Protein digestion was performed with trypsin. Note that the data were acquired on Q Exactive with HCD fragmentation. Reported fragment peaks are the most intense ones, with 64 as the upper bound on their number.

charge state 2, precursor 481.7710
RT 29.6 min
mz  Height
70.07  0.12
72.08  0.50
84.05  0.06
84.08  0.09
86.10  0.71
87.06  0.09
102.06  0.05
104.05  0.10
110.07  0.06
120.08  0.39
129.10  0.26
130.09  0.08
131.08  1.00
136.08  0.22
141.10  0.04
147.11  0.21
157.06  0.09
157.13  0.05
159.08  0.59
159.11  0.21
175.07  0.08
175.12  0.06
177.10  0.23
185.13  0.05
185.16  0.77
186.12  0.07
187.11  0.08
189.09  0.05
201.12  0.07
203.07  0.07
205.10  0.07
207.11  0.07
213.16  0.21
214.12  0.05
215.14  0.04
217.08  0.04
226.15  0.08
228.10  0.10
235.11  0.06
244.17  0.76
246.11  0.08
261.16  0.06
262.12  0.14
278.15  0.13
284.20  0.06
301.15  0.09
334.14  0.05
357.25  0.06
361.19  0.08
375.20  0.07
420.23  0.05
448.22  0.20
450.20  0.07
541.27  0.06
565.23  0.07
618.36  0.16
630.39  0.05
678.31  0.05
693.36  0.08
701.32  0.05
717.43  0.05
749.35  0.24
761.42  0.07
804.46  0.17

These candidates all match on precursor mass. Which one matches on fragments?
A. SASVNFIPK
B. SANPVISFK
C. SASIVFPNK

Choice A (SASVNFIPK). Looking at matched b and y ions, we get 8 for A, 3 for B and 6 for C.

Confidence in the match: almost certain
Fragment assignments: 70.07 (imm P); 72.08 (imm V); 84.08 (imm K-17); 86.10 (imm L/I); 87.06 (imm N); 120.08 (imm F); 129.10 (y(1)-18); 130.09 (y(1)-17); 131.08 (a(2)); 147.11 (y(1)); 159.08 (b(2)); 159.11 (int SV-28); 186.12 (int VN-28); 187.11 (int SV); 214.12 (int VN); 226.15 (y(2)-18); 228.10 (b(3)-18); 244.17 (y(2)); 246.11 (b(3)); 262.12 (int NF); 301.15 (int SVN); 357.25 (y(3)); 361.19 (int VNF); 375.20 (int NFI); 448.22 (int SVNF); 618.36 (y(5)); 717.43 (y(6)); 804.46 (y(7))